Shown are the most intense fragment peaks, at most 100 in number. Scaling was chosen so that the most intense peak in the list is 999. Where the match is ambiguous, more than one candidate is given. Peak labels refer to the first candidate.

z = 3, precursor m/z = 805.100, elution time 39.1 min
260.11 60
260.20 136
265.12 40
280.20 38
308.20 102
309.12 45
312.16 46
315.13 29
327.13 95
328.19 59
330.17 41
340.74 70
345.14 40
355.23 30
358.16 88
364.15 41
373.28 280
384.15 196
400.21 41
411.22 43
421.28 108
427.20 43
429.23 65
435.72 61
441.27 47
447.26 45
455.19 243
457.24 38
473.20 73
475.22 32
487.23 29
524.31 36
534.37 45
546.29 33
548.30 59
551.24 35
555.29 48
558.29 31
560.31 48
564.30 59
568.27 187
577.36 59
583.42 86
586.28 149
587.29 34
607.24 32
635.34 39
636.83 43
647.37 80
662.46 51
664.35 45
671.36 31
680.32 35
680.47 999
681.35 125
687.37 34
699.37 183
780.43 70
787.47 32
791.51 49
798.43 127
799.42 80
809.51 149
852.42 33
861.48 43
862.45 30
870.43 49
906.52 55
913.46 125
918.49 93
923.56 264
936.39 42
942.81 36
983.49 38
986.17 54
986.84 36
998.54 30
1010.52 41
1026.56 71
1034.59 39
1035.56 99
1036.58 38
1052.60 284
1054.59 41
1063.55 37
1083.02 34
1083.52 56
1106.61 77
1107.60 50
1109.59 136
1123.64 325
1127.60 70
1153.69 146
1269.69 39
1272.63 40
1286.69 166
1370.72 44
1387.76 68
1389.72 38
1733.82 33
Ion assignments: 260.20 y2 +LK; 373.28 y3 +L; 583.42 y5 +PI; 680.47 y6 +P; 340.74 y6++; 809.51 y7 +E; 923.56 y8 +N; 1052.60 y9 +E; 1123.64 y10 +A; 1286.69 y11 +Y; 1387.76 y12 +T; 345.14 b3 +ESQ; 473.20 b5 +GA; 586.28 b6 +L; 699.37 b7 +I; 798.43 b8 +V; 913.46 b9 +D; 1026.56 b10 +L; 1127.60 b11 +T; 1733.82 b16; 791.51 y7-H2O; 906.52 y8-NH3; 1034.59 y9-H2O; 1035.56 y9-NH3; 1106.61 y10-NH3; 1269.69 y11-NH3; 635.34 y11-NH3++; 1370.72 y12-NH3; 327.13 b3-H2O; 384.15 b4-H2O; 455.19 b5-H2O; 568.27 b6-H2O; 681.35 b7-H2O; 780.43 b8-H2O; 1109.59 b11-H2O; 1272.63 b12-H2O; 558.29 a6; 799.42 precursor-NH3+++; 265.12 internal-TY; 308.20 internal-PPI; 312.16 internal-DLT-H2O; 315.13 internal-AEN; 328.19 internal-IVD; 330.17 internal-DLT; 355.23 internal-GALI; 364.15 internal-YAE; 421.28 internal-PPIL; 429.23 internal-VDLT; 441.27 internal-LIVD; 534.37 internal-PPILL
Possible peptides:
1. ESQGALIVDLTYAENEPPILLK (confident, 99%)
Modified residues: none | Formula: C109H177N25O36 | Bonds covered: 16 of 21 | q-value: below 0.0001 | Neutral mass: 2412.278 Da
Further peaks fit a co-eluting peptide: QATDQAALALATEMAAKDAENWGDVVTATQK, 4+, precursor 805.40. Ions: 447.26 y4; 548.30 y5; 647.37 y6; 870.43 b9; 918.49 y9

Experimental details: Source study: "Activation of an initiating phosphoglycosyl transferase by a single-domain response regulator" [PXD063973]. Species: Myxococcus xanthus DK 1622. Sample details: strain: DK1622 background; material: cells. Digestion of the proteins employed trypsin. Mass spectrometer: Orbitrap Exploris 480. Fragmentation method: HCD.